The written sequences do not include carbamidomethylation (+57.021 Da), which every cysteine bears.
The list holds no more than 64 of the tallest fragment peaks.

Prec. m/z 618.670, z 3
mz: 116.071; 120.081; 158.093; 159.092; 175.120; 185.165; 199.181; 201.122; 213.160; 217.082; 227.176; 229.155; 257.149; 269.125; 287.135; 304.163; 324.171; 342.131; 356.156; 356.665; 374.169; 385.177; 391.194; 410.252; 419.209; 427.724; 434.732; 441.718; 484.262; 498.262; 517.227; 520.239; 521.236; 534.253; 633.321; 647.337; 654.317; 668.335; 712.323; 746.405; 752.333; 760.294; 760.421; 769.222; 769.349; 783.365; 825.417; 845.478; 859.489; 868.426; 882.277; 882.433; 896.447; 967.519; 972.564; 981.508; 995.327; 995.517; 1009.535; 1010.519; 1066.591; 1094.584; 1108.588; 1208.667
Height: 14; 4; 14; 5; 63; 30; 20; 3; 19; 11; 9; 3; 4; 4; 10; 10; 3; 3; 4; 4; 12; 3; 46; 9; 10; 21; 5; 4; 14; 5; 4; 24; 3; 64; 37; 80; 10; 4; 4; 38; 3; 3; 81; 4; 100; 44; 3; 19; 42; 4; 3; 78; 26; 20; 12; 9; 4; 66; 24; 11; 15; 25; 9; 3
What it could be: {"GPVREDDILVLLE[Methyl]SER": "good, 90%"}
Modified residues: methylation on E13
Molecular formula: C80H136N22O28
Theoretical neutral mass: 1852.9894 Da
Share of listed intensity explained: 70%
Bond coverage: 11 of 15
Measured neutral mass: 1852.988 Da
Order not fixed by the main ion series: G1-R4, E5-D6
Matched peaks: 158.093 is y1-NH3 | 175.120 is y1 | 185.165 is LV-CO internal | 199.181 is IL-CO internal | 213.160 is LV internal | 217.082 is SE internal | 227.176 is IL internal | 229.155 is LE[Methyl]-CO internal | 257.149 is LE[Methyl] internal | 287.135 is y2-NH3 | 304.163 is y2 | 324.171 is y5++ | 374.169 is y3-NH3 | 385.177 is b7++ | 391.194 is y3 | 410.252 is b4 | 441.718 is b8++ | 498.262 is b9++ | 517.227 is y4-NH3 | 534.253 is y4 | 647.337 is y5 | 654.317 is b6 | 712.323 is PVREDD internal | 760.421 is y6 | 769.349 is b7 | 859.489 is y7 | 882.433 is b8 | 967.519 is a9 | 995.517 is b9 | 1066.591 is a10 | 1094.584 is b10

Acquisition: The sample material stems from Neurospora crassa. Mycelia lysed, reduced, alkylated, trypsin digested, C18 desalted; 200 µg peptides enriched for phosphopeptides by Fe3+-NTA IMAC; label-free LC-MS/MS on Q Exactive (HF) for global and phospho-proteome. Experimental condition: strain: FGSC 2489; genotype: wild type; medium: Vogel's salts, pre-grown on 2% sucrose; treatment: cellobiose; dose: 0.5%; time: 2 minute. Protein cleavage by trypsin.